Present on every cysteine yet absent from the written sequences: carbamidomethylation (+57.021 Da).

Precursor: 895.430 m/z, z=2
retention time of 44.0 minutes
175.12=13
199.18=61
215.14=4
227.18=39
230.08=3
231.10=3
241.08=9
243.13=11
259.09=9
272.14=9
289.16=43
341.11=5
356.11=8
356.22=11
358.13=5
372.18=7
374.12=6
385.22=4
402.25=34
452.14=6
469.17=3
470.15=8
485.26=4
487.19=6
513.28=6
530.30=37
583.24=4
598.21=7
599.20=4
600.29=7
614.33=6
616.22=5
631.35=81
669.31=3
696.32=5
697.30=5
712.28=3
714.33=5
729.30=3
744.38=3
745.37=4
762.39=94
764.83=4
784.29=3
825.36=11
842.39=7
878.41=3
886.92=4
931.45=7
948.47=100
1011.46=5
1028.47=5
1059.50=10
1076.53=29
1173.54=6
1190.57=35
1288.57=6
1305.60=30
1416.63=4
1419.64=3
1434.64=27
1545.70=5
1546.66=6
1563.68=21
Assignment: LLEEDNQWMTQINR
Probability correct: 99%
Elemental formula: C76H120N22O26S | Monoisotopic mass: 1788.8465 Da | From protein: N-terminal EF-hand calcium-binding protein 1 (NECAB1, Q8N987) | Protein's organism: Homo sapiens
Peak identities:
| m/z | ion |
|---|---|
| 175.12 | y1 |
| 199.18 | a2 |
| 215.14 | int LE-CO |
| 227.18 | b2 |
| 230.08 | int DN |
| 231.10 | int EE-CO |
| 241.08 | int EE-H2O |
| 243.13 | int LE |
| 259.09 | int EE |
| 272.14 | y2-NH3 |
| 289.16 | y2 |
| 356.11 | int EED-H2O |
| 356.22 | b3 |
| 358.13 | int DNQ |
| 372.18 | int LEE |
| 374.12 | int EED |
| 385.22 | y3-NH3 |
| 402.25 | y3 |
| 485.26 | b4 |
| 513.28 | y4-NH3 |
| 530.30 | y4 |
| 600.29 | b5 |
| 614.33 | y5-NH3 |
| 631.35 | y5 |
| 696.32 | b6-H2O |
| 697.30 | b6-NH3 |
| 714.33 | b6 |
| 744.38 | y6-H2O |
| 745.37 | y6-NH3 |
| 762.39 | y6 |
| 825.36 | b7-NH3 |
| 842.39 | b7 |
| 886.92 | p-NH3(2+) |
| 931.45 | y7-NH3 |
| 948.47 | y7 |
| 1028.47 | b8 |
| 1059.50 | y8-NH3 |
| 1076.53 | y8 |
| 1173.54 | y9-NH3 |
| 1190.57 | y9 |
| 1288.57 | y10-NH3 |
| 1305.60 | y10 |
| 1416.63 | y11-H2O |
| 1434.64 | y11 |
| 1546.66 | y12-NH3 |
| 1563.68 | y12 |

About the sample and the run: Source organism: Homo sapiens. Fragmentation mode: HCD.